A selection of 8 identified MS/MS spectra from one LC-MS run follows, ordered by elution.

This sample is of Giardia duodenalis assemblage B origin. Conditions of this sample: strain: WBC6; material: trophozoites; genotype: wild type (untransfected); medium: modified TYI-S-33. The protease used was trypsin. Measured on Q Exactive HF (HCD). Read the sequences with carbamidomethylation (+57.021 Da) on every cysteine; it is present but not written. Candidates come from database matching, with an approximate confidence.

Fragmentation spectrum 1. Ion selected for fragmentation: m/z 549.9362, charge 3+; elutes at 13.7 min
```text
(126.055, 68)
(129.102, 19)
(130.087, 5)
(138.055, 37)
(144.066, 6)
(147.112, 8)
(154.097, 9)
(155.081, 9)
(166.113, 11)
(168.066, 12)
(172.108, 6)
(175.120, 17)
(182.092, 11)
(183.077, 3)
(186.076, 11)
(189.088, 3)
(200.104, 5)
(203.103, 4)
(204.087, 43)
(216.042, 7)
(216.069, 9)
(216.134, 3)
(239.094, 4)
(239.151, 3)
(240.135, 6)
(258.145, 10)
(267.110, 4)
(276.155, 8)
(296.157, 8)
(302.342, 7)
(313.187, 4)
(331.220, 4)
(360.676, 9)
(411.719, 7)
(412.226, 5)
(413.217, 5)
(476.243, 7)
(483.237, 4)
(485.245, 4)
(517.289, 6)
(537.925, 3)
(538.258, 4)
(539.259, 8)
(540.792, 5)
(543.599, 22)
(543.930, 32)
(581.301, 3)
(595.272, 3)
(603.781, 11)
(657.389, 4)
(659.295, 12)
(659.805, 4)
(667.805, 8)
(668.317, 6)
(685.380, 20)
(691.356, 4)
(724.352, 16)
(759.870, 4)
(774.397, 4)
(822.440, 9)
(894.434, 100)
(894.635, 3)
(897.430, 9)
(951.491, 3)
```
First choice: QALQEKNDEMERR via the M+1 peak, probability 0.99
Chemical formula: C65H111N23O25S; Matched intensity: 28%; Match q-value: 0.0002; Stretches of unproven order: K6-D8, M10-E11
Peak annotations: 543.930 (precursor-NH3^3), 543.599 (precursor-H2O^3), 175.120 (y1), 724.352 (y11^2), 659.295 (y10-NH3^2), 603.781 (y9^2), 166.113 (y2^2), 182.092 (b2-H2O), 360.676 (y5^2), 667.805 (y10^2), 539.259 (y8^2), 296.157 (y4^2), 172.108 (a2), 200.104 (b2), 483.237 (y11^3), 331.220 (y2), 313.187 (b3), 759.870 (y12^2), 595.272 (y9-NH3^2), 183.077 (b2-NH3)

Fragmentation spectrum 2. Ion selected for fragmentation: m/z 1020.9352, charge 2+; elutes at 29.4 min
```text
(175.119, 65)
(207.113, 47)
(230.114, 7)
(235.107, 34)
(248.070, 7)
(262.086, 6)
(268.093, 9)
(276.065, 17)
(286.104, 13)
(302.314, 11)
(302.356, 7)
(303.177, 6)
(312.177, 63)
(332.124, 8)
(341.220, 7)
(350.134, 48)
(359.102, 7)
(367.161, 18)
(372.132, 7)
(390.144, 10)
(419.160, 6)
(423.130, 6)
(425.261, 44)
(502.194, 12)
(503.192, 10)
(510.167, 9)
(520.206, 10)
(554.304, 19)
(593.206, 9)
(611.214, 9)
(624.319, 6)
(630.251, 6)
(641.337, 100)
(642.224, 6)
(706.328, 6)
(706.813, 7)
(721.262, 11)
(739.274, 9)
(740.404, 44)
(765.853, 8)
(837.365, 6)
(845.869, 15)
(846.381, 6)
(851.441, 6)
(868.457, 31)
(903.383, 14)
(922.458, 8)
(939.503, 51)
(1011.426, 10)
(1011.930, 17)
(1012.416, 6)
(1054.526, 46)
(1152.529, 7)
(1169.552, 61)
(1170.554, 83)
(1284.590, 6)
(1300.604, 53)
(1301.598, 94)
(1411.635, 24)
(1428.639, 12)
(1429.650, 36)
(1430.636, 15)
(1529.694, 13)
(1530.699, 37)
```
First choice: SFDCTQMDDAQVSEIHR via the M+2 peak, probability 0.99
Chemical formula: C82H127N25O32S2; Matched intensity: 83%; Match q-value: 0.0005; Stretches of unproven order: S1-F2
Peak annotations: 641.337 (y5), 1301.598 (y11 iso1), 1170.554 (y10 iso1), 175.119 (y1), 312.177 (y2), 1169.552 (y10), 1300.604 (y11), 939.503 (y8), 350.134 (b3), 207.113 (a2), 1054.526 (y9), 425.261 (y3), 740.404 (y6), 1530.699 (y13 iso1), 1429.650 (y12 iso1), 235.107 (b2), 868.457 (y7), 1411.635 (y12-NH3), 554.304 (y4), 1011.930 (precursor-NH3^2 iso1), 276.065 (int DC), 1529.694 (y13), 1428.639 (y12), 721.262 (b6-H2O), 1011.426 (precursor-NH3^2), 390.144 (int CTQ), 510.167 (b4), 611.214 (b5), 739.274 (b6), 593.206 (b5-H2O), 332.124 (b3-H2O), 230.114 (int TQ), 248.070 (int DC-CO), 1152.529 (y10-NH3), 372.132 (int CTQ-H2O), 262.086 (int CT), 423.130 (int FDC), 851.441 (y7-NH3)

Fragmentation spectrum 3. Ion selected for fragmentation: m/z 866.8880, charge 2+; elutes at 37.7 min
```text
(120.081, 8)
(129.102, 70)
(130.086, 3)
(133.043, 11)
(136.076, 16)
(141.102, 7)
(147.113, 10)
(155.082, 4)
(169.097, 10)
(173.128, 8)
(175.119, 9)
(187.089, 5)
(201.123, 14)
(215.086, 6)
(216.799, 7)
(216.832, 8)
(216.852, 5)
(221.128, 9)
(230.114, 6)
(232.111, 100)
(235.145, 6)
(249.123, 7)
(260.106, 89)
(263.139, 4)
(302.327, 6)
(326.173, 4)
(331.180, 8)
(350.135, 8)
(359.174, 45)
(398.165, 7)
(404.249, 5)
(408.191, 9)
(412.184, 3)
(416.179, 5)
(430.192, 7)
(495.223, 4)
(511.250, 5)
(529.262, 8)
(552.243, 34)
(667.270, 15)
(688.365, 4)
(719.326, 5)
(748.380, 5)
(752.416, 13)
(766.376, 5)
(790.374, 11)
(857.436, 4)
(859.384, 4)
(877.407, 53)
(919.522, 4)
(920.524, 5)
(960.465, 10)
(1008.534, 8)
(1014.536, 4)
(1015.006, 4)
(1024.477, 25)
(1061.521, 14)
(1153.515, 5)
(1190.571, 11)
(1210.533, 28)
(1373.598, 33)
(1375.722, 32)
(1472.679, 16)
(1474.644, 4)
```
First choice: CVVYGEFPIDGSCTK via the M+1 peak, probability 0.99
Chemical formula: C75H114N18O25S2; Matched intensity: 67%; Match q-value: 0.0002; Stretches of unproven order: C1-V2, P8-I9, C13-T14
Peak annotations: 232.111 (a2), 260.106 (b2), 129.102 (y1-H2O), 877.407 (y8), 359.174 (b3), 552.243 (y5), 1373.598 (y12), 1210.533 (y11), 1024.477 (y9), 136.076 (Imm-Y), 1472.679 (y13), 667.270 (y6), 133.043 (a1), 147.113 (y1), 408.191 (y3), 331.180 (a3), 350.135 (int YGE), 120.081 (Imm-F), 235.145 (int VY-CO), 1153.515 (y10), 263.139 (int VY), 495.223 (y4), 326.173 (int PID), 130.086 (y1-NH3)

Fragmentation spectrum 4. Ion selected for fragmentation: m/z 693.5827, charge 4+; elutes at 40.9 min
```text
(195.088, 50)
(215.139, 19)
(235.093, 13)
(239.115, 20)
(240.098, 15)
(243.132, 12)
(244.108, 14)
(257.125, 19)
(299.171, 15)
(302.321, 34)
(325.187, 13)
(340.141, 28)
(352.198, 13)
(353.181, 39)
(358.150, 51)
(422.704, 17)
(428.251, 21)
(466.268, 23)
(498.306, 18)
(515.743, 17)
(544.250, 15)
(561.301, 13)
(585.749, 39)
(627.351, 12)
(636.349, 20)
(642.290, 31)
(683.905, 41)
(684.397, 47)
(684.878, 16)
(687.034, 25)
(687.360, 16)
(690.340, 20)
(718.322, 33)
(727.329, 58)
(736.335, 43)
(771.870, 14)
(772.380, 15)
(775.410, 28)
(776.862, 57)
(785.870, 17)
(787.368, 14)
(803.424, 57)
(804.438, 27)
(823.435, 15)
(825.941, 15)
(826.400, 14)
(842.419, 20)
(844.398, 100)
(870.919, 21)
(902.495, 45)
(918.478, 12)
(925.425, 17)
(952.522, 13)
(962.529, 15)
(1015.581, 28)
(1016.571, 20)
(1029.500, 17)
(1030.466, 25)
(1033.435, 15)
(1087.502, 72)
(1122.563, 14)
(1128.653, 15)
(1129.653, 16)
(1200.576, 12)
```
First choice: HGYPSFSQEHITSVIGWGCEHTIK via the M+1 peak, probability 0.99
Chemical formula: C124H180N34O37S; Matched intensity: 50%; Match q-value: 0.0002; Stretches of unproven order: H1-G2, P4-E9, T12-S13, H21-K24
Peak annotations: 844.398 (y7), 1087.502 (y9), 727.329 (b13-H2O^2), 776.862 (b14-H2O^2), 358.150 (b3), 195.088 (b2), 736.335 (b13^2), 585.749 (b10^2), 642.290 (b11^2), 340.141 (b3-H2O), 1030.466 (y8), 870.919 (b16^2), 239.115 (int HT), 842.419 (b15^2), 215.139 (int IT), 498.306 (y4), 785.870 (b14^2), 515.743 (y8^2), 422.704 (y7^2), 544.250 (y9^2), 1033.435 (b9), 787.368 (y6), 826.400 (y7-H2O), 244.108 (int GW), 352.198 (int HIT), 627.351 (y5), 1200.576 (y10)

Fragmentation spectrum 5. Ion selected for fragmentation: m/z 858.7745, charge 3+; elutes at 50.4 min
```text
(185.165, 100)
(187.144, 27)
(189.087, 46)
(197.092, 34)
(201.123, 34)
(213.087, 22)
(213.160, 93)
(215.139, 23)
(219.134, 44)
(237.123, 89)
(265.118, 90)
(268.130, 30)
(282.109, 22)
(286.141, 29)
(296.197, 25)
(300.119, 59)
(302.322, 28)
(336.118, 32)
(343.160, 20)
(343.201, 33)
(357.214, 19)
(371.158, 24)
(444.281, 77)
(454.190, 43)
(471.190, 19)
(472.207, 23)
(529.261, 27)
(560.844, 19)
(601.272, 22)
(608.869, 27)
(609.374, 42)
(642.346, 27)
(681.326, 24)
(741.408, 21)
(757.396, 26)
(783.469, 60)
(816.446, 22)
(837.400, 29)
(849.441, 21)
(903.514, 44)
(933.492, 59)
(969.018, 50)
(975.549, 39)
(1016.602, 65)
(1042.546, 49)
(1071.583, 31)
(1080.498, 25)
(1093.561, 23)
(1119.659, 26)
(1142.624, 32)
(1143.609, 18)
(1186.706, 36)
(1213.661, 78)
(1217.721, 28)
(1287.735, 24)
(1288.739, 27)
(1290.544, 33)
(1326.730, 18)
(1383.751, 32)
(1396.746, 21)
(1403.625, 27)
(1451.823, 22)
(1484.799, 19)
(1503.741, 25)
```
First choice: ESTATFAFSFTGIAACKPLEPTVK via the M+1 peak, probability 0.99
Chemical formula: C117H181N27O36S; Matched intensity: 29%; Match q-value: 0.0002; Stretches of unproven order: E1-T5, F8-S9, C16-K17, P18-E20, P21-K24
Peak annotations: 1213.661 (y11), 444.281 (y4), 783.469 (y7), 300.119 (b3-H2O), 933.492 (y17^2), 969.018 (y18^2), 1042.546 (y19^2), 189.087 (a2), 1383.751 (y13), 1142.624 (y10), 1071.583 (y9), 371.158 (b4-H2O), 472.207 (b5-H2O), 816.446 (y15^2), 1484.799 (y14), 1326.730 (y12)

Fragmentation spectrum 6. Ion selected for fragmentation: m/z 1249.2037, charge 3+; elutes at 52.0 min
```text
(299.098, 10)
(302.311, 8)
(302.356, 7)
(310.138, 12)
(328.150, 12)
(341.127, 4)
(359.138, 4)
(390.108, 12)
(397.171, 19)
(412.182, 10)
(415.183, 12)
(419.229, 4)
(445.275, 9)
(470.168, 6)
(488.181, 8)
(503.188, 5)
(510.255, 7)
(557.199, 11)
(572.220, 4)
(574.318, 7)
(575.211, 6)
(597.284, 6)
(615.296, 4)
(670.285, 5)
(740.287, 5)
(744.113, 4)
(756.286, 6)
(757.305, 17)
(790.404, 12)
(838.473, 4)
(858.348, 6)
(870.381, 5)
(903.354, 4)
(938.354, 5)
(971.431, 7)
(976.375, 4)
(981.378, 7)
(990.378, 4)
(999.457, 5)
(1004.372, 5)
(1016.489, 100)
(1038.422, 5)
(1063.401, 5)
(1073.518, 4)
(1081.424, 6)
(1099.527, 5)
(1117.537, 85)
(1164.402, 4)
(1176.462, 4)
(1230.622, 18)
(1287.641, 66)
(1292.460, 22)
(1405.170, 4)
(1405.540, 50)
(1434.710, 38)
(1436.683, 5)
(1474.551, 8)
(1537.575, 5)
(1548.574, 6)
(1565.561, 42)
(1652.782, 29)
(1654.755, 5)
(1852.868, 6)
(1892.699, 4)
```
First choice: DNCIFCGHCGAICPTESISMFGITPESEENAIK via the M+1 peak, probability 0.99
Chemical formula: C156H242N42O55S5; Matched intensity: 75%; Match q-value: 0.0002; Stretches of unproven order: D1-C3, F5-H8, G10-A11, P14-E16, S19-M20, P25-E26, S27-E28, N30-K33
Peak annotations: 1016.489 (y9), 1117.537 (y10), 1287.641 (y12), 1405.540 (b12), 1565.561 (b13), 1434.710 (y13), 1652.782 (y15), 1292.460 (b11), 1230.622 (y11), 390.108 (b3), 310.138 (int PTE-H2O), 415.183 (int PTES), 328.150 (int PTE), 790.404 (y7), 445.275 (y4), 488.181 (int CPTE), 981.378 (b17-H2O^2), 574.318 (y5), 1081.424 (b19-H2O^2), 1099.527 (y10-H2O), 1537.575 (a13), 503.188 (b4), 999.457 (y9-NH3), 1004.372 (b8), 938.354 (b16-NH3^2), 572.220 (int PESEE), 1892.699 (b16), 341.127 (int CPT-H2O), 1164.402 (b9), 615.296 (int PTESIS), 359.138 (int CPT), 990.378 (b17^2), 976.375 (a8), 419.229 (int FGIT)

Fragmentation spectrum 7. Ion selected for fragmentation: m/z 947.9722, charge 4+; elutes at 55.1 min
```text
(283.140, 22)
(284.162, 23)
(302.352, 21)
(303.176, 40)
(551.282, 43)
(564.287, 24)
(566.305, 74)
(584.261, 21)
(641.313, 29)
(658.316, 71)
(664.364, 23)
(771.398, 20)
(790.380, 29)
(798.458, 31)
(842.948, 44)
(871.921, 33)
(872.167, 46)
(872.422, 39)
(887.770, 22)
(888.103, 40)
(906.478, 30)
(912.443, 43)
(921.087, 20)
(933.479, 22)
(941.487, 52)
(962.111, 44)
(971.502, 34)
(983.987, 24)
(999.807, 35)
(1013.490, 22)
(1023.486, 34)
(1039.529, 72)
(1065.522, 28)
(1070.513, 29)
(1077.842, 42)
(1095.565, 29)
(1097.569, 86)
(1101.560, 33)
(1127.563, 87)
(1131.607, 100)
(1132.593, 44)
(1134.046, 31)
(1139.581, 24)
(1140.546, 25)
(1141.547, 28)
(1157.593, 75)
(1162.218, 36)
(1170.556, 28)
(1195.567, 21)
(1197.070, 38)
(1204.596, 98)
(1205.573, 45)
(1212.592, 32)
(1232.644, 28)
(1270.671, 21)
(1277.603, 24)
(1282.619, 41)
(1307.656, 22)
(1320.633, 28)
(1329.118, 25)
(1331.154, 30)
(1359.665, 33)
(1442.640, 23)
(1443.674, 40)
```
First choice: KHNVLSFDWPGVGGTDPSRNDIYTPQELLGFAEK via the M+1 peak, probability 0.90
Chemical formula: C171H255N45O53; Matched intensity: 39%; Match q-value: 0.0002; Stretches of unproven order: K1-D8, G13-D16, P17-D21, P25-Q26, E27-L28, G30-K34
Peak annotations: 1131.607 (y10), 1204.596 (y22^2), 1127.563 (b9), 566.305 (y10^2), 1039.529 (y18^2), 941.487 (b8), 551.282 (y5), 1282.619 (y24^2), 888.103 (y25^3 iso1), 1197.070 (b22^2), 1331.154 (y25^2), 906.478 (y8), 641.313 (b11^2), 1320.633 (b24-NH3^2), 1232.644 (y11), 1329.118 (b24^2), 1140.546 (b21^2), 564.287 (b9^2), 664.364 (y6), 887.770 (y25^3), 1195.567 (y22-H2O^2)

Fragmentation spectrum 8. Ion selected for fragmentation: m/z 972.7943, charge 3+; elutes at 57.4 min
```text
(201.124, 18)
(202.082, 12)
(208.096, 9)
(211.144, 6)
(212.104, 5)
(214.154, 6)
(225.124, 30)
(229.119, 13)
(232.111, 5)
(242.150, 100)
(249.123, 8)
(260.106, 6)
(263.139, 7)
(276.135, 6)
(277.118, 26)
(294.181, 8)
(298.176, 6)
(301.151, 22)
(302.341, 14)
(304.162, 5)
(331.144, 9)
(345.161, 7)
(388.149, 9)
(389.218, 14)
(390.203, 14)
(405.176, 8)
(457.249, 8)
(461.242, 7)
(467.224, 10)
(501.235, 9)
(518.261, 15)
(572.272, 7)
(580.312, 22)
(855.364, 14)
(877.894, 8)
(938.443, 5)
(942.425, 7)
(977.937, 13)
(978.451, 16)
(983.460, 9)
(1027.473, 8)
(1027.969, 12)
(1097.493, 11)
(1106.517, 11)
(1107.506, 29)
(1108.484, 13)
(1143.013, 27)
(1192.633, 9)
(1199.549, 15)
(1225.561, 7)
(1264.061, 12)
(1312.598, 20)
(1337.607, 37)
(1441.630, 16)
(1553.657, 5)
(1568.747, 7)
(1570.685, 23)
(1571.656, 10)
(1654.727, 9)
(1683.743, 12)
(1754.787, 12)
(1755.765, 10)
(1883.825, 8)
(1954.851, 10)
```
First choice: LQFELACVAEALEESQNKCDLYER via the M+1 peak, probability 0.99
Chemical formula: C124H195N33O44S2; Matched intensity: 76%; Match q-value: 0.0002; Stretches of unproven order: L1-Q2, C19-D20, E23-R24
Peak annotations: 242.150 (b2), 1337.607 (y22^2), 225.124 (b2-NH3), 1107.506 (y18^2), 1143.013 (y19^2), 277.118 (int FE), 1570.685 (y12), 580.312 (y4), 1312.598 (y10), 201.124 (int DL-CO), 1441.630 (y11), 518.261 (b4), 1199.549 (y20^2), 389.218 (b3), 390.203 (int FEL), 855.364 (y6), 229.119 (int DL), 977.937 (y16^2), 1754.787 (y14), 1264.061 (y21^2), 1027.969 (y17^2 iso1), 1683.743 (y13), 1097.493 (y8), 1954.851 (y16), 467.224 (y3), 331.144 (int ACV), 501.235 (b4-NH3), 983.460 (y7), 1027.473 (y17^2), 405.176 (int QFE), 877.894 (y14^2), 249.123 (int FE-CO), 1883.825 (y15), 942.425 (y15^2), 345.161 (int LAC), 461.242 (int FELA), 1225.561 (y9), 276.135 (int QF), 214.154 (a2), 260.106 (int CV), 1553.657 (y12-NH3), 304.162 (y2), 232.111 (int CV-CO)